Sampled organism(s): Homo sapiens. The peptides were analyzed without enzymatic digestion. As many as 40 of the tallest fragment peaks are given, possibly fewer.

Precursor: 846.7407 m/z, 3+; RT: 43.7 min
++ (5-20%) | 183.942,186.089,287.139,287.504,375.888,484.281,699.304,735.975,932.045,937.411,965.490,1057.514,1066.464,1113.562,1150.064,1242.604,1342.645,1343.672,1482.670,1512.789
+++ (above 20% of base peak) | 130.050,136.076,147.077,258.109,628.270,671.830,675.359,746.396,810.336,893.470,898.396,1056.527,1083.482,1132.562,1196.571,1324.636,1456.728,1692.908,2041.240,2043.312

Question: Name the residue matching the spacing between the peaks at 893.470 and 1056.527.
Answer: The gap amounts to 163.057; the matching residue is tyrosine (Y) at residue mass 163.063.

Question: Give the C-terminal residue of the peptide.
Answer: Glutamine, Q.

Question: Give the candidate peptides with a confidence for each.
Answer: YRQQVAFYGQTLGQAQAHSQEQ - 99%

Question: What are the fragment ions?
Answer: [(130.050, "y1-NH3"), (136.076, "Imm-Y"), (147.077, "y1"), (186.089, "internal GQ"), (258.109, "y2-H2O"), (628.270, "y5"), (671.830, "b11^2"), (675.359, "b5"), (699.304, "y6"), (746.396, "b6"), (810.336, "y7-NH3"), (893.470, "b7"), (898.396, "y8"), (1056.527, "b8"), (1066.464, "y10-NH3"), (1083.482, "y10"), (1113.562, "b9"), (1196.571, "y11"), (1324.636, "b11-H2O"), (1342.645, "b11"), (1482.670, "y14"), (1512.789, "b13")]

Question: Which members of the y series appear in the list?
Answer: y1, y5, y6, y8, y10, y11 and y14.

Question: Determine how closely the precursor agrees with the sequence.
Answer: The error is -1.8 ppm, given a calculated m/z of 846.7422.

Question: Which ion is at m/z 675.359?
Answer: m/z 675.359 is identified as b5, representing the first 5 residues (YRQQV), charge 1+.

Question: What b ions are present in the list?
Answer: b5, b6, b7, b8, b9, b11 and b13.